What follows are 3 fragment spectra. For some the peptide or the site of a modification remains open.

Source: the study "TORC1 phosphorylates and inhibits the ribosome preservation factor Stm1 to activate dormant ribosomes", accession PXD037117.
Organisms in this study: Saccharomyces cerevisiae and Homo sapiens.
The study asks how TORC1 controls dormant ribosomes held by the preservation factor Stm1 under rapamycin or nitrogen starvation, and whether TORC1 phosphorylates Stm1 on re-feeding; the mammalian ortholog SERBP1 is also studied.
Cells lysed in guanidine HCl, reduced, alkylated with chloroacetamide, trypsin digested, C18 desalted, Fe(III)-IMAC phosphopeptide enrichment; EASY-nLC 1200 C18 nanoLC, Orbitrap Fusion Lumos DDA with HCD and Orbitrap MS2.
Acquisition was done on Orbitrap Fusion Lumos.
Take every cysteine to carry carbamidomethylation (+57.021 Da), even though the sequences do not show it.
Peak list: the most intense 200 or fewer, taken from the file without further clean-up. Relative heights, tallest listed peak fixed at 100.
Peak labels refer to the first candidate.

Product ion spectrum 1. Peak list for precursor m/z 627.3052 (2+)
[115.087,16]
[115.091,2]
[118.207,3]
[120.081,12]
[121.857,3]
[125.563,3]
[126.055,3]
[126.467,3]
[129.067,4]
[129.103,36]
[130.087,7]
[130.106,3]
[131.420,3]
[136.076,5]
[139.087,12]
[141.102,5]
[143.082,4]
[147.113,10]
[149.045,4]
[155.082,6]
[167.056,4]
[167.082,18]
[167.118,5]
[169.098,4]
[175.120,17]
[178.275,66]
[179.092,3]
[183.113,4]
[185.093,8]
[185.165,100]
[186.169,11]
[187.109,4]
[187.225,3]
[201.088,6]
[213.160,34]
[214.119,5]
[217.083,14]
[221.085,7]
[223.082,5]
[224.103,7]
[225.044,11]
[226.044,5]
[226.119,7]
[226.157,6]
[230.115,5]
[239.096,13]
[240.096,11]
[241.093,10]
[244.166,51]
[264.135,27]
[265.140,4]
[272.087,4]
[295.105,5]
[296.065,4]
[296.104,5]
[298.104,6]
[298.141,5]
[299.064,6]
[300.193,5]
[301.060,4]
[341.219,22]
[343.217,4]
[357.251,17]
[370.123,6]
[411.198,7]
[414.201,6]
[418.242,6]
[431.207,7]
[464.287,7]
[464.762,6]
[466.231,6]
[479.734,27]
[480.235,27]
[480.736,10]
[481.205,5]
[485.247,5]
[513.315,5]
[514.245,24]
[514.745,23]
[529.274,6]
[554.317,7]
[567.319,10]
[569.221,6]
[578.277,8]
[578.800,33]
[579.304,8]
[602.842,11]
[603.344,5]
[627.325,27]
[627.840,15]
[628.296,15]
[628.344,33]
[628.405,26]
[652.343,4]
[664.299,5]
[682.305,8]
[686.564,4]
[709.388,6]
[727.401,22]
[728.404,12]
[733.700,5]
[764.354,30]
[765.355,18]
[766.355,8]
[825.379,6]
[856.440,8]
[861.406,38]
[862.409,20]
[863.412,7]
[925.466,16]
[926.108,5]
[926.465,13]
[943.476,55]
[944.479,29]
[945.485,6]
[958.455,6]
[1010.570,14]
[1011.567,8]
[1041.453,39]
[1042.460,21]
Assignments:
147.113,y1 +K
244.166,y2 +P
357.251,y3 +L
825.379,y7
1041.453,y9 +SE
213.160,b2 +LV
300.193,b3 +S
129.103,y1-H2O
130.087,y1-NH3
226.157,y2-H2O
554.317,y5-NH3
727.401,y7-H3PO4
856.440,y8-H3PO4
943.476,y9-H3PO4
185.165,a2
130.106,y1-H2O isotope
186.169,a2 isotope
728.404,y7-H3PO4 isotope
944.479,y9-H3PO4 isotope
945.485,y9-H3PO4 2nd isotope
1042.460,y9 isotope
Peptide candidates:
1. LVSES(ph)SDVLPK, 75%
2. LVSESS(ph)DVLPK, 25%

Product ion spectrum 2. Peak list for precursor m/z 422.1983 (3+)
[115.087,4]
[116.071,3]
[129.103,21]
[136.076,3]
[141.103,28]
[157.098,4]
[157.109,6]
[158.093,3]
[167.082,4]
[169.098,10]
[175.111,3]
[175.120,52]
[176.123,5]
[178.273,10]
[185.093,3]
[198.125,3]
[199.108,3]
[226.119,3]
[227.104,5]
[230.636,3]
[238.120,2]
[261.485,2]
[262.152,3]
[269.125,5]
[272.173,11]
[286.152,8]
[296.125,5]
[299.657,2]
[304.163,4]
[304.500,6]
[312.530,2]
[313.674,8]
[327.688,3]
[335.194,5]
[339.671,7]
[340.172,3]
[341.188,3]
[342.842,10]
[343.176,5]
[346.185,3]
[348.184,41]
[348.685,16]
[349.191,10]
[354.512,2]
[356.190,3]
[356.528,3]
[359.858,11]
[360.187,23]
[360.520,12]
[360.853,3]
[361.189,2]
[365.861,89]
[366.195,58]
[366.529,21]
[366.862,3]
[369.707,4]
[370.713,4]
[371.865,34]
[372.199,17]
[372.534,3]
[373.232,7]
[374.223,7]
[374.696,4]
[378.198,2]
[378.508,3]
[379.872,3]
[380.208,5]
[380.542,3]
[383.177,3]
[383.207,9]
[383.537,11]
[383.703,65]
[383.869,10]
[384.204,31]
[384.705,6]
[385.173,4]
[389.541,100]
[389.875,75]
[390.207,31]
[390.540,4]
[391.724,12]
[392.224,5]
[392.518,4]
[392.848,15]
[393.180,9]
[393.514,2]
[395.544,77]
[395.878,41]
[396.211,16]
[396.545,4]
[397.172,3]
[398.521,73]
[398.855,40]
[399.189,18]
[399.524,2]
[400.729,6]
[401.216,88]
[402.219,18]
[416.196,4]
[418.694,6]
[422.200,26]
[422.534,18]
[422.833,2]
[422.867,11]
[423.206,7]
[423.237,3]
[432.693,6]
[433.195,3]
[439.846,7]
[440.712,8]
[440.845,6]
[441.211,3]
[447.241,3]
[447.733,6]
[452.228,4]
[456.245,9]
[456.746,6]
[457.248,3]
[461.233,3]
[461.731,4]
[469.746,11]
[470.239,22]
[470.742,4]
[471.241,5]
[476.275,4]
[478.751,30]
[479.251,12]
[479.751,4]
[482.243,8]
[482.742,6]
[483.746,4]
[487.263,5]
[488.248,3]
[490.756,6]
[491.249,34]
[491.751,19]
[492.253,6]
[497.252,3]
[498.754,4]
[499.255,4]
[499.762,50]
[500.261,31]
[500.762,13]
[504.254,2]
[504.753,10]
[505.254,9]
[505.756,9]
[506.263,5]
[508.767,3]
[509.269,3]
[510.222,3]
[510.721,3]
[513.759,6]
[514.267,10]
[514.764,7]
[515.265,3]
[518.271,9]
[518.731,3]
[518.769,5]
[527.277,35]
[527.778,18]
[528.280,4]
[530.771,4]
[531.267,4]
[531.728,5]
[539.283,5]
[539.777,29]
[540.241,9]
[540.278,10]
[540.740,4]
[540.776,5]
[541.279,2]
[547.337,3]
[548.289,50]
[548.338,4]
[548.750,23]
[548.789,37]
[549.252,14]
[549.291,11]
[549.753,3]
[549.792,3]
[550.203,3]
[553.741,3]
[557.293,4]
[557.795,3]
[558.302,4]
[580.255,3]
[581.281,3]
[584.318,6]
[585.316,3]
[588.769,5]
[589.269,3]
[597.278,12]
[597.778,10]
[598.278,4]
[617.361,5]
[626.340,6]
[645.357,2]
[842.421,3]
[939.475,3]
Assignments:
175.120,y1 +R
304.163,y2 +E
401.216,y3 +P
440.712,y6^2 +RRS(ph)
548.750,y8^2 +SE
597.278,y9^2 +P
398.521,y9^3
169.098,b2 +AP
385.173,b4 +SE
432.693,b7^2 +RRS(ph)
157.109,y1-H2O
158.093,y1-NH3
286.152,y2-H2O
383.207,y3-H2O
470.239,y4-H3PO4
550.203,y4-H2O
626.340,y5-H3PO4
313.674,y5-H3PO4^2
391.724,y6-H3PO4^2
456.245,y7-H3PO4^2
499.762,y8-H3PO4^2
540.241,y8-NH3^2
548.289,y9-H3PO4^2
588.769,y9-NH3^2
238.120,b3-H2O
383.703,b7-H3PO4^2
141.103,a2
389.541,p-H3PO4^3
416.196,p-H2O^3
422.200,p^3
157.098,internal-PS-CO
167.082,internal-PS-H2O
185.093,internal-PS
199.108,internal-PE-CO
227.104,internal-PE
176.123,y1 isotope
384.204,b7-H3PO4^2 isotope
384.705,b7-H3PO4^2 2nd isotope
389.875,p-H3PO4^3 isotope
390.207,p-H3PO4^3 2nd isotope
390.540,p-H3PO4^3 3rd isotope
392.224,y6-H3PO4^2 isotope
398.855,y9^3 isotope
399.189,y9^3 2nd isotope
399.524,y9^3 3rd isotope
402.219,y3 isotope
422.534,p^3 isotope
422.867,p^3 2nd isotope
423.206,p^3 3rd isotope
433.195,b7^2 isotope
441.211,y6^2 isotope
456.746,y7-H3PO4^2 isotope
457.248,y7-H3PO4^2 2nd isotope
471.241,y4-H3PO4 isotope
500.261,y8-H3PO4^2 isotope
500.762,y8-H3PO4^2 2nd isotope
540.740,y8-NH3^2 isotope
548.789,y9-H3PO4^2 isotope
549.252,y8^2 isotope
549.291,y9-H3PO4^2 2nd isotope
549.753,y8^2 2nd isotope
549.792,y9-H3PO4^2 3rd isotope
589.269,y9-NH3^2 isotope
597.778,y9^2 isotope
598.278,y9^2 2nd isotope
Peptide candidates:
1. APSERRS(ph)PER, 99%

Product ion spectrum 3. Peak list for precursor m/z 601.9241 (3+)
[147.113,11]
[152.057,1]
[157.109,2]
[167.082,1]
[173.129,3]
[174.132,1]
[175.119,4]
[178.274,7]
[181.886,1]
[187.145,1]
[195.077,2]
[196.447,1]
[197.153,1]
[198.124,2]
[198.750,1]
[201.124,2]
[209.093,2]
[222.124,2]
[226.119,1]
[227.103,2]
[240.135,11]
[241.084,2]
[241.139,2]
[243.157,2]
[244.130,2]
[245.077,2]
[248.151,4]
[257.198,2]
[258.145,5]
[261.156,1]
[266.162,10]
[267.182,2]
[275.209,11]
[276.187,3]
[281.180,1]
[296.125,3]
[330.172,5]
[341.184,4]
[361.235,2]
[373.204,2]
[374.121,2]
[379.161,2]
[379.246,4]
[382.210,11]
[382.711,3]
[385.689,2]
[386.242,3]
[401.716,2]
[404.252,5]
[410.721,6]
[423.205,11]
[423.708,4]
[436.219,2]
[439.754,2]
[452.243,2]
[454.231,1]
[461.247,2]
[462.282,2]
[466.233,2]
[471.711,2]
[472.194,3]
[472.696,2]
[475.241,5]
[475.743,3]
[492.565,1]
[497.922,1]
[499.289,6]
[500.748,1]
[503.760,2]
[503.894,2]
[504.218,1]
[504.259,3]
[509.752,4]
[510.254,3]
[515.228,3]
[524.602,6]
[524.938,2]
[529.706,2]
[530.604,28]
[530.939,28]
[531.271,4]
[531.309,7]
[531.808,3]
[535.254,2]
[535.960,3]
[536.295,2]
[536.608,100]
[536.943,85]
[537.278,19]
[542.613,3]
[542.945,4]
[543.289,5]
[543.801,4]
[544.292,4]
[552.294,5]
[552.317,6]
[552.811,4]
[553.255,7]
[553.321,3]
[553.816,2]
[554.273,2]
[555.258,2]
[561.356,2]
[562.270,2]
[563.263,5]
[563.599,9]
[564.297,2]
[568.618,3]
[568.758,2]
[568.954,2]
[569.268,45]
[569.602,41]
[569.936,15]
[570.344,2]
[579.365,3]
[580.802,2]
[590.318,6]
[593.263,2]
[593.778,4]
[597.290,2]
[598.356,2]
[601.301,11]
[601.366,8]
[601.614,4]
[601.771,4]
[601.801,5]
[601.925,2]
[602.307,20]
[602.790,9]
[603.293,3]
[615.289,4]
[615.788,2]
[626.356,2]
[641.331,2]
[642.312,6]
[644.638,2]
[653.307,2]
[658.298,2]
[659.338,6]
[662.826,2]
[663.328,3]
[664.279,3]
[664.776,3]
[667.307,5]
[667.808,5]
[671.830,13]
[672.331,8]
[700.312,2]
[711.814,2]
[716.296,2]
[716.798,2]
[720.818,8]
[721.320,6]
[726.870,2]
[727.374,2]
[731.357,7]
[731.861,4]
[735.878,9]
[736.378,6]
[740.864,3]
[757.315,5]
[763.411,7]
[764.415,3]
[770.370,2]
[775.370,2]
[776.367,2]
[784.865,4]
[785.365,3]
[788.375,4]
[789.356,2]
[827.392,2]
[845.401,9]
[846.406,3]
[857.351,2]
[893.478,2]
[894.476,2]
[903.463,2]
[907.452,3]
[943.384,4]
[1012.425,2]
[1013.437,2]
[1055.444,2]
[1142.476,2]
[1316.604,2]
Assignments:
147.113,y1 +K
275.209,y2 +K
404.252,y3 +E
590.318,y5 +GE
757.315,y6 +S(ph)
379.161,y6^2
943.384,y8 +GE
472.194,y8^2
529.706,y9^2 +D
266.162,b2 +HK
379.246,b3 +L
579.365,b5 +TV
257.198,y2-H2O
386.242,y3-H2O
258.145,y4-H2O^2
659.338,y6-H3PO4
330.172,y6-H3PO4^2
788.375,y7-H3PO4
845.401,y8-H3PO4
423.205,y8-H3PO4^2
664.279,y12-H3PO4^2
720.818,y13-H3PO4^2
784.865,y14-H3PO4^2
248.151,b2-H2O
361.235,b3-H2O
462.282,b4-H2O
561.356,b5-H2O
281.180,b5-H2O^2
763.411,b7-H3PO4
382.210,b7-H3PO4^2
410.721,b8-H3PO4^2
475.241,b9-H3PO4^2
515.228,b9-H2O^2
716.296,b13-H3PO4^2
569.268,p-H3PO4^3
601.925,p^3
382.711,b7-H3PO4^2 isotope
423.708,y8-H3PO4^2 isotope
472.696,y8^2 isotope
475.743,b9-H3PO4^2 isotope
569.602,p-H3PO4^3 isotope
569.936,p-H3PO4^3 2nd isotope
664.776,y12-H3PO4^2 isotope
716.798,b13-H3PO4^2 isotope
721.320,y13-H3PO4^2 isotope
764.415,b7-H3PO4 isotope
785.365,y14-H3PO4^2 isotope
846.406,y8-H3PO4 isotope
Peptide candidates:
1. HKLTVS(ph)DGES(ph)GEEKK, 98%